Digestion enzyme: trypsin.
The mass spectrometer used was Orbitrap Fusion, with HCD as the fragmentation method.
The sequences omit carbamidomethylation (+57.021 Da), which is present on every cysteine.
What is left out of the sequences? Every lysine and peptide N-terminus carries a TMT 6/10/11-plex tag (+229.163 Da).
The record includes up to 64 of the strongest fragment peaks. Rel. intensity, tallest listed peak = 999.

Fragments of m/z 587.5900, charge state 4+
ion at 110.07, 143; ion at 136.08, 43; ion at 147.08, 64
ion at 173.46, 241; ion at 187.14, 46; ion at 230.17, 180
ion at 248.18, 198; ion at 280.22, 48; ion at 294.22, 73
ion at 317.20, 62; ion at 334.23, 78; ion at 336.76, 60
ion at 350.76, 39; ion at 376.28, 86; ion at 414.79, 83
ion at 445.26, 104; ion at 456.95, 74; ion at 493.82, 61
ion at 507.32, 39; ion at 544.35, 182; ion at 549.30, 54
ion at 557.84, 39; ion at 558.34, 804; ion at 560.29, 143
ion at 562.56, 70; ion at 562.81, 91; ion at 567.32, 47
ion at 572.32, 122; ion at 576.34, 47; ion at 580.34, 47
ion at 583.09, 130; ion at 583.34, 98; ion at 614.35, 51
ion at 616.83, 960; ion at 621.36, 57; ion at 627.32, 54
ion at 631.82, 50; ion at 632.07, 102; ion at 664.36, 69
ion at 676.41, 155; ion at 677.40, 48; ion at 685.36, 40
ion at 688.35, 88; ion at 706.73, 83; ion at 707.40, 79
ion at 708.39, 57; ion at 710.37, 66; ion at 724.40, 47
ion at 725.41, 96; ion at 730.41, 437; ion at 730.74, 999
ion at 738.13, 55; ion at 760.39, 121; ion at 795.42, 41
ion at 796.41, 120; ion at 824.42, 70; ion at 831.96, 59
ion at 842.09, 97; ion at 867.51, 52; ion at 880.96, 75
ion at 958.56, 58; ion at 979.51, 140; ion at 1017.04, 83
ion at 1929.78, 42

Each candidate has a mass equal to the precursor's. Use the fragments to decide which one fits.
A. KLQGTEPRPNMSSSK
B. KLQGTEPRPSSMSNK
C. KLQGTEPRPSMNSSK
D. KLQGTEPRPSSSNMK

Select D (KLQGTEPRPSSSNMK). The matched b and y ions number 12 for A, 14 for B, 13 for C and 18 for D.

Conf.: confident
Identified fragments:
whole tag	230.17
b1(2+)	294.22
b2(2+)	350.76
y1	376.28
b3(2+)	414.79
b8(3+)	456.95
b5(2+)	493.82
y2	507.32
b6(2+)	558.34
b12(3+)	576.34
precursor-H2O(4+)	583.09
precursor-NH3(4+)	583.34
b13(3+)	614.35
y9(2+)	616.83
y3	621.36
b8-NH3(2+)	676.41
y4	708.39
y12(2+)	760.39
y5	795.42
y13(2+)	824.42
y14(2+)	880.96
y7	979.51